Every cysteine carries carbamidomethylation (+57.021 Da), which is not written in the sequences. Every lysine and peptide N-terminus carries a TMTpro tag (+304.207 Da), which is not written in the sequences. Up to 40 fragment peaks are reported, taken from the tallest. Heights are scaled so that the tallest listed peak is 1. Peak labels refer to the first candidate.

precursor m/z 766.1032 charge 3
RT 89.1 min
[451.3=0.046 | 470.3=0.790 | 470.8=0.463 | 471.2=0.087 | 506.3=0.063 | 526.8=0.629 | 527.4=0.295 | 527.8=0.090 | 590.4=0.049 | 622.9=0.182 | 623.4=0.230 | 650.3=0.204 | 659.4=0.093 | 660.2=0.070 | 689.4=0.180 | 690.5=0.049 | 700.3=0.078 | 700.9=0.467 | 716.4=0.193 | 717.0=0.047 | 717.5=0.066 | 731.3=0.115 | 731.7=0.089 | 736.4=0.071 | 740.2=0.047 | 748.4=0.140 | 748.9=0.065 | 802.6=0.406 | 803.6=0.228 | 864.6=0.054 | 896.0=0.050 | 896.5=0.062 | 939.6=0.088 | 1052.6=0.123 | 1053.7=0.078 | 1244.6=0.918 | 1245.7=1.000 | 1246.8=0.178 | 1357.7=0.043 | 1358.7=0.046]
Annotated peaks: 1244.6 y11 | 470.3 b6++ | 526.8 b7++ | 802.6 b5 | 803.6 b5 13C | 622.9 y11++ | 689.4 b4 | 1052.6 b7 | 939.6 b6 | 1053.7 b7 13C | 736.4 y6 | 506.3 y4 | 864.6 y7 | 896.0 b14++ | 690.5 b4 13C | 590.4 b3 | 717.0 b11++ | 1357.7 y12
Candidate: DVAVIHIPGLLQTEPYAR - 99%
Mods: only the fixed ones
Elemental formula: C99[13C]7H171N25[15N]2O29
Calculated monoisotopic mass: 2295.2912 Da
Precursor error: -1.5 ppm
Share of listed intensity explained: 50%
Source protein: Putative DNA-binding protein (KY5_4161c, A0A291QBU7)
Residues: 114-131
Observed mass: 2295.288 Da

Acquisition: The sample originates from Streptomyces formicae. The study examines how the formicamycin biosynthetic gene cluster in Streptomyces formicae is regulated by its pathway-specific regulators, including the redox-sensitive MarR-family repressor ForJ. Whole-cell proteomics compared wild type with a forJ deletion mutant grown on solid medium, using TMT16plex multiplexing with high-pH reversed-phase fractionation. Sample conditions: material: whole-cell biomass; medium: SFM agar; time: 5 days growth. The digesting enzyme was trypsin. MS instrument: Orbitrap Eclipse | fragmentation: CID. Fragment masses are of low resolution, good to about 0.5 m/z.